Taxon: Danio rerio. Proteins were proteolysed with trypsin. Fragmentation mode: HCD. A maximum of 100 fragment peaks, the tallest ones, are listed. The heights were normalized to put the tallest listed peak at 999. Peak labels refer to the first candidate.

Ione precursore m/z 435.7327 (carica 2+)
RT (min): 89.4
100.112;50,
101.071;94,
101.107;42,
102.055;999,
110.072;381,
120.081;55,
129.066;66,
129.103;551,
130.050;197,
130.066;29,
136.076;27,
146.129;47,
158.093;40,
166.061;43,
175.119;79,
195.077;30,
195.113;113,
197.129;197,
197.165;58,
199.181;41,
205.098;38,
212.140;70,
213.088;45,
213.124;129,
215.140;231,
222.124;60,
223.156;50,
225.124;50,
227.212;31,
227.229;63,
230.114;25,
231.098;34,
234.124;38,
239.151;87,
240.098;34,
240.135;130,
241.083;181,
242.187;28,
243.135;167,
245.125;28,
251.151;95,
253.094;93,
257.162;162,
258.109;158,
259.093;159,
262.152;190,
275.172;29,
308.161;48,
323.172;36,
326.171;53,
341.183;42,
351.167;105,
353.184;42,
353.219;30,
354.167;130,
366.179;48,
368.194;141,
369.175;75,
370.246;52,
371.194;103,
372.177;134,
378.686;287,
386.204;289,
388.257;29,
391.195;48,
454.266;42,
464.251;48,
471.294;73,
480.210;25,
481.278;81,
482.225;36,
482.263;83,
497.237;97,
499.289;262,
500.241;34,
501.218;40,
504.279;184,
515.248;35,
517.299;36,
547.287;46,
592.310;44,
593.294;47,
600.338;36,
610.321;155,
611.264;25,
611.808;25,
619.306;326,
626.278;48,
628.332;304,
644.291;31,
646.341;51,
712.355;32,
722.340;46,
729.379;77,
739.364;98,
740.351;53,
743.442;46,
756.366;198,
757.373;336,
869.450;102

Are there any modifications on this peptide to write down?
Nope.

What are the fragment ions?
* 230.11 = y2+
* 386.20 = y4+
* 499.29 = y5+
* 628.33 = y6+
* 243.14 = b2+
* 372.18 = b3+
* 213.09 = y2-NH3+
* 368.19 = y4-H2O+
* 369.18 = y4-NH3+
* 482.26 = y5-NH3+
* 610.32 = y6-H2O+
* 225.12 = b2-H2O+
* 354.17 = b3-H2O+
* 102.06 = a1+
* 215.14 = a2+

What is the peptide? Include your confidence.
ELEIGVPN
Posterior probability: 0.90

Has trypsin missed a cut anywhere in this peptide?
None were missed.

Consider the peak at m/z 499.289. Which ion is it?
That's y5+ at m/z 499.289, in other words the last 5 residues (IGVPN), charge 1+.

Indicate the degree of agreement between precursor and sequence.
theoretical_mz=435.7320; error=+1.6 ppm.

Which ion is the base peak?
m/z 102.055 corresponds to a1+, i.e. the first residue (E), charge 1+, minus CO.